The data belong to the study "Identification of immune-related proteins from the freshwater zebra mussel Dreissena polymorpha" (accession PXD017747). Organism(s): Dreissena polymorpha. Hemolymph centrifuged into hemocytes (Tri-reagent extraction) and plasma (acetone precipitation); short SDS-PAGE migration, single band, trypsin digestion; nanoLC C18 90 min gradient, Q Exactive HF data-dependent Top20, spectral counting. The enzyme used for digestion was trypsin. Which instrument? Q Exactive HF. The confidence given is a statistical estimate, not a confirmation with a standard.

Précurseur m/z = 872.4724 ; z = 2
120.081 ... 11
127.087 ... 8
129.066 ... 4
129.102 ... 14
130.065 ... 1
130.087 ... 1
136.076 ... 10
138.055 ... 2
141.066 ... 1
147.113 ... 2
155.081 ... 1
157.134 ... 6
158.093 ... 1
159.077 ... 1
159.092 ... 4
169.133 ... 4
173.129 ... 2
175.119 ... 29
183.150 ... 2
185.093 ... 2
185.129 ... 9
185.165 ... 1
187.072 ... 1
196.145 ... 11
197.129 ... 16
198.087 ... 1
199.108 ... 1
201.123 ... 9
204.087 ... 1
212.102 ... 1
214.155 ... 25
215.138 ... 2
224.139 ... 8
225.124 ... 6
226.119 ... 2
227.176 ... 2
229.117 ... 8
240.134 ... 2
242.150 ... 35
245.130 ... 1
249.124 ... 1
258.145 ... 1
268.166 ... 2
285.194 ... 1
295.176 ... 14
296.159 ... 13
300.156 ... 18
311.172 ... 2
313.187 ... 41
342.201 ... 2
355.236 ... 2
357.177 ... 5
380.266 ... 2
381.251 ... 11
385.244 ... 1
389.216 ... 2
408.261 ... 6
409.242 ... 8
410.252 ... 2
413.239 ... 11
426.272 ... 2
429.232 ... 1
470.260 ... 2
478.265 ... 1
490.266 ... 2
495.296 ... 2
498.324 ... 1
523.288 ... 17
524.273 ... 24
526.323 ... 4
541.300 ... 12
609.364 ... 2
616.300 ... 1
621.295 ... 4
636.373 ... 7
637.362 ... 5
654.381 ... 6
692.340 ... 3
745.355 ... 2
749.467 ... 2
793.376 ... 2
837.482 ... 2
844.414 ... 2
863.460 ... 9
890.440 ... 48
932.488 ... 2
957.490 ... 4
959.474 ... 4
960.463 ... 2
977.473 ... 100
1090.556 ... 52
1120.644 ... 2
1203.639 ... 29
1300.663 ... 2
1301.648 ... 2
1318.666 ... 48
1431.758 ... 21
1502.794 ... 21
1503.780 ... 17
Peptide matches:
  QLAIDLISPTAMTVDR	99%
Formula: C75H130N20O25S | Explained intensity: 78% | Bond coverage: 11 of 15 | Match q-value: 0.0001 | Protein match: Macroglobulin domain-containing protein (DPMN_128610, A0A9D4JVX0) | Protein positions: 12-27 | Organism: Dreissena polymorpha | Stretches of unproven order: Q1-L2, P9-T10, A11-M12, V14-D15
Interpreted peaks: 175.119 y1+, 389.216 y3+, 490.266 y4+, 692.340 y6+, 890.440 y8+, 977.473 y9+, 1090.556 y10+, 1203.639 y11+, 1318.666 y12+, 1431.758 y13+, 1502.794 y14+, 242.150 b2+, 313.187 b3+, 426.272 b4+, 541.300 b5+, 654.381 b6+, 158.093 y1-NH3+, 1300.663 y12-H2O+, 1301.648 y12-NH3+, 224.139 b2-H2O+, 225.124 b2-NH3+, 295.176 b3-H2O+, 296.159 b3-NH3+, 408.261 b4-H2O+, 409.242 b4-NH3+, 523.288 b5-H2O+, 524.273 b5-NH3+, 636.373 b6-H2O+, 637.362 b6-NH3+, 214.155 a2+, 285.194 a3+, 863.460 precursor-H2O++, 157.134 LA-CO internal, 173.129 IS-CO internal, 185.093 SP internal, 185.129 LA internal, 199.108 PT internal, 201.123 IS internal, 227.176 LI internal, 229.117 ID internal, 300.156 AID internal, 342.201 IDL internal, 357.177 SPTA internal, 413.239 LAID internal, 429.232 DLIS internal